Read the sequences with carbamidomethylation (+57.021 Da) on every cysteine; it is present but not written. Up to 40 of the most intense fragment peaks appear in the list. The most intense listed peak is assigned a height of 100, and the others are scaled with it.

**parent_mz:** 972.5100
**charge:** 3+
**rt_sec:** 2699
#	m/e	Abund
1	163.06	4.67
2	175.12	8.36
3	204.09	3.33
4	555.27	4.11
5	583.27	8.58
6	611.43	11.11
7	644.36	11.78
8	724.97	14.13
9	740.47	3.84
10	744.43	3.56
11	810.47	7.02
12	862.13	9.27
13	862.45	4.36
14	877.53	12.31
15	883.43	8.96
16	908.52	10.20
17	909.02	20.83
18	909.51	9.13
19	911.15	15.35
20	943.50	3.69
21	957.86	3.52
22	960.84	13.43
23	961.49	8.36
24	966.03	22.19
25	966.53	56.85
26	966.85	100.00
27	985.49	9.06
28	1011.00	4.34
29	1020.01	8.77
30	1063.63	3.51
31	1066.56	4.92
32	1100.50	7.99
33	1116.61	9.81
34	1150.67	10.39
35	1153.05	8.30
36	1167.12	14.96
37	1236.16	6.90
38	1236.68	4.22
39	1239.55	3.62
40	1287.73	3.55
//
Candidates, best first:
1. SPFNHTTTVN[+0.9840]TINSIHSSVHEPLLIR, high, 85%
Modifications: deamidation on N10
Observed mass: 2914.508 Da
Order not fixed by the main ion series: F3-H5, T7-V9, T11-N13, S14-I15, S18-V19, P22-I25
What each peak is: 175.12 y1, 555.27 a5, 583.27 b5, 611.43 y5, 644.36 y11++, 740.47 y6, 744.43 y13++, 877.53 y7, 883.43 b16++, 908.52 y16++, 909.02 y16++ isotope, 911.15 y24+++, 943.50 y25+++, 966.03 y17++, 966.85 prec-NH3+++, 985.49 b9, 1011.00 b19-H2O++, 1020.01 b19++, 1063.63 y9, 1100.50 b10, 1116.61 y20++, 1150.67 y10, 1153.05 b21++, 1167.12 y21++, 1287.73 y11

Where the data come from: Sample species: Homo sapiens. The peptides come from proteins digested with trypsin. Method used for fragmentation: HCD.